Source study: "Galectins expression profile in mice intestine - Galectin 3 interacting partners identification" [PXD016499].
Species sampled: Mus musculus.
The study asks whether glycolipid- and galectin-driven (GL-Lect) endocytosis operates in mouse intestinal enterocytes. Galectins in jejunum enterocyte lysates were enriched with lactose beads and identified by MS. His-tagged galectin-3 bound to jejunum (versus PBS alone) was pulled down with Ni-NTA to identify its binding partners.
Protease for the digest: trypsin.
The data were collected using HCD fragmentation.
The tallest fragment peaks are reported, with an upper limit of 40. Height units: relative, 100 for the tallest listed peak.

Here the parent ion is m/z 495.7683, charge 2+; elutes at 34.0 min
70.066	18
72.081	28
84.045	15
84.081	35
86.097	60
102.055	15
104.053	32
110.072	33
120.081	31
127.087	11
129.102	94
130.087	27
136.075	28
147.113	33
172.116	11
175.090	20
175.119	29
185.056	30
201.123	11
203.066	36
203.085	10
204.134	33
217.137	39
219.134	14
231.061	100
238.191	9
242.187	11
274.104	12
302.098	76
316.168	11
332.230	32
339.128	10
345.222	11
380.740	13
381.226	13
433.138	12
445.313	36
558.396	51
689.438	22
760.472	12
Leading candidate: DDAMLLKGK
Assignment confidence: 0.99
Mods: none
Theoretical neutral mass: 989.5216 Da
Explained intensity: 69%
Bond coverage: 7 of 8
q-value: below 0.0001
Neutral mass: 989.522 Da
Peak assignments:
84.081: immonium K-17
86.097: immonium L/I
104.053: immonium M
129.102: y1-18
130.087: y1-17
147.113: y1
175.090: int(AM-28)
203.066: a2
203.085: int(AM)
204.134: y2
231.061: b2
242.187: int(LK)
274.104: a3
302.098: b3
316.168: int(AML)
332.230: y3
345.222: y6^2+
380.740: y7^2+
433.138: b4
445.313: y4
558.396: y5
689.438: y6
760.472: y7